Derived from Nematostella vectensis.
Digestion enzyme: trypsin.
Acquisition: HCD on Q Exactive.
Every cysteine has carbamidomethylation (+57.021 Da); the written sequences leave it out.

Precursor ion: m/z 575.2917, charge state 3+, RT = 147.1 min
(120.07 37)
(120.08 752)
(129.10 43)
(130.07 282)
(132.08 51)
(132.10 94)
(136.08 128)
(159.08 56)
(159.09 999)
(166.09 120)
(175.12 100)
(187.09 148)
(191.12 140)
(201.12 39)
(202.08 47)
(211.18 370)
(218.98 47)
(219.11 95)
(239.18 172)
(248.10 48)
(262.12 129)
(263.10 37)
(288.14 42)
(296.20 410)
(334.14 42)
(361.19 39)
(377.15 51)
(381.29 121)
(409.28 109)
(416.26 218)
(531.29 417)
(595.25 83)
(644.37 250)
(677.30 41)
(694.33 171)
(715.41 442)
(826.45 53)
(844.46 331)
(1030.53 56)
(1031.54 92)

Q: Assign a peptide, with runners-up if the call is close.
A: FADFNVWEALDQLR
Confidence in the match: 0.99
Could also be: none

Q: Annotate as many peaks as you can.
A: 159.09 -> immonium W | 120.08 -> immonium F | 715.41 -> y6 | 531.29 -> y4 | 844.46 -> y7 | 644.37 -> y5 | 416.26 -> y3 | 694.33 -> b6 | 191.12 -> a2 | 262.12 -> FN internal | 175.12 -> y1 | 219.11 -> b2 | 595.25 -> b5 | 1030.53 -> y8 | 826.45 -> y7-H2O | 377.15 -> DFN internal | 334.14 -> b3 | 677.30 -> b6-NH3 | 361.19 -> FNV internal | 263.10 -> DF internal

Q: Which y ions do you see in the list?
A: y1, y3, y4, y5, y6, y7 and y8.

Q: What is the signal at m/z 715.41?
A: The signal at m/z 715.41 is annotated y6: the last 6 residues (ALDQLR), charge 1+.

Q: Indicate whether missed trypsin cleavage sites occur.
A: No.